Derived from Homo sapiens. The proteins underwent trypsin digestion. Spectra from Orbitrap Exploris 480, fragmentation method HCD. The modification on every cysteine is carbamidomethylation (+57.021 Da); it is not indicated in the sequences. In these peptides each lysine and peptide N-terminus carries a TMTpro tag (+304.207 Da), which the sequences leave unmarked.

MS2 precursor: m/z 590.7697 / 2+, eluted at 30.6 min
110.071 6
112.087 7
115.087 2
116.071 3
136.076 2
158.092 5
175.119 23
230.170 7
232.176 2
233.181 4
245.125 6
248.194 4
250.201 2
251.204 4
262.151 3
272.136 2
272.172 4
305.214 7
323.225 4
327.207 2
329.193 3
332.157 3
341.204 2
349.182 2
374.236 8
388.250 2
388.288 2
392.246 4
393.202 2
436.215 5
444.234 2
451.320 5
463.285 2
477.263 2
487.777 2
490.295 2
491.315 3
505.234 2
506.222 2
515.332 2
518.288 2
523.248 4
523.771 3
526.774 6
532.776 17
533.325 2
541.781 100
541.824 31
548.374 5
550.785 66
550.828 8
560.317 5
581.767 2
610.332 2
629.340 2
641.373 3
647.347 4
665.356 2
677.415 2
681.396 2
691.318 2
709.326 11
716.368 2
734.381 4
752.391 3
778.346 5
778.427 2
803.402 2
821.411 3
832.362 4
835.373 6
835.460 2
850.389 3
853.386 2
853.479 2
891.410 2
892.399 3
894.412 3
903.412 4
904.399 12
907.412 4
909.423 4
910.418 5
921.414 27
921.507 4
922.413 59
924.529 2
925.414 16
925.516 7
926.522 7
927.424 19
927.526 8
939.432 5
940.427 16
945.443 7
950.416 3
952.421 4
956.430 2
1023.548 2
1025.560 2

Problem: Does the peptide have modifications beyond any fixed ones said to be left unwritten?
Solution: Yes. Modification list: phosphorylation on S1.

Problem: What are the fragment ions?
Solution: y1 +R 175.119 | y2 +S 262.151 | y3 +S 349.182 | y4 +S 436.215 | y5 +S 523.248 | y6 +W 709.326 | b4 832.362 | y1-NH3 158.092 | y2-NH3 245.125 | y3-NH3 332.157 | y5-H2O 505.234 | y5-NH3 506.222 | y6-H2O 691.318 | b2-H3PO4 560.317 | b3-H3PO4 647.347 | b4-H3PO4 734.381 | b5-H3PO4 821.411 | prec-H3PO4^2 541.781 | prec-H2O^2 581.767 | immonium R-NH3 112.087 | tag ion 305.214

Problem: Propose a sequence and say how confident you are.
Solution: S[Phospho]WSSSSR - 0.98

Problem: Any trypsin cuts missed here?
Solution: No, none.

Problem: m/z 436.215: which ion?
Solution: m/z 436.215 is y4: the last 4 residues (SSSR), charge 1+.

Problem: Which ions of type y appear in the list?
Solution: y1, y2, y3, y4, y5 and y6.

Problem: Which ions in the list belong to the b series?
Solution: b4.